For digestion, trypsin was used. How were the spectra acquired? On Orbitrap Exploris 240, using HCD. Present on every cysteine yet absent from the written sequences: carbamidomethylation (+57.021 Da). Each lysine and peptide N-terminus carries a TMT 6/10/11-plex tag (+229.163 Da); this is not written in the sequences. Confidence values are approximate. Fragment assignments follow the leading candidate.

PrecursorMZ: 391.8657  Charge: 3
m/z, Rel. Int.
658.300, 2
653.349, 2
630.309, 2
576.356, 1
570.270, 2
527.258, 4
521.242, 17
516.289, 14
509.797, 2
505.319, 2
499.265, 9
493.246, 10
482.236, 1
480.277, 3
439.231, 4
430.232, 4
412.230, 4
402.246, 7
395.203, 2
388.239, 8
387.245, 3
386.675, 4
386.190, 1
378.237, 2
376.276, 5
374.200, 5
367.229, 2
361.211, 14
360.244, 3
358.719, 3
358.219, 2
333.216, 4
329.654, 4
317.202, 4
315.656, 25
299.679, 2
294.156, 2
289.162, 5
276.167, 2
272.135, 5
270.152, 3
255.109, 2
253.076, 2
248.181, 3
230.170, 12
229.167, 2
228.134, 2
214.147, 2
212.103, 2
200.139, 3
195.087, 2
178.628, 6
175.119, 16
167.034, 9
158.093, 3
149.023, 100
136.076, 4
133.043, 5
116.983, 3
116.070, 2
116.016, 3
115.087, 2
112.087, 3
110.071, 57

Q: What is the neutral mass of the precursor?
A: That works out to 1172.575 Da: (m/z − 1.00728) × 3.

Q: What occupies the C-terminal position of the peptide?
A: Arginine, written R.

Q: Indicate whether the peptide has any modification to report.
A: No.

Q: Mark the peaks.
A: 110.071 Imm-H, 521.242 b2, 175.119 y1, 516.289 y4, 361.211 b1, 230.170 cleaved tag, 493.246 a2, 499.265 y4-NH3, 402.246 y3, 272.135 y2-NH3, 289.162 y2, 133.043 Imm-C(cam), 386.675 b4++, 329.654 b3++, 333.216 a1, 158.093 y1-NH3, 112.087 Imm-R-NH3, 630.309 a3, 653.349 y5, 658.300 b3, 386.190 precursor-NH3+++

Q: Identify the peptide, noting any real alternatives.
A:
- MCHNINR, 0.99

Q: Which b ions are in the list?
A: b1, b2, b3 and b4.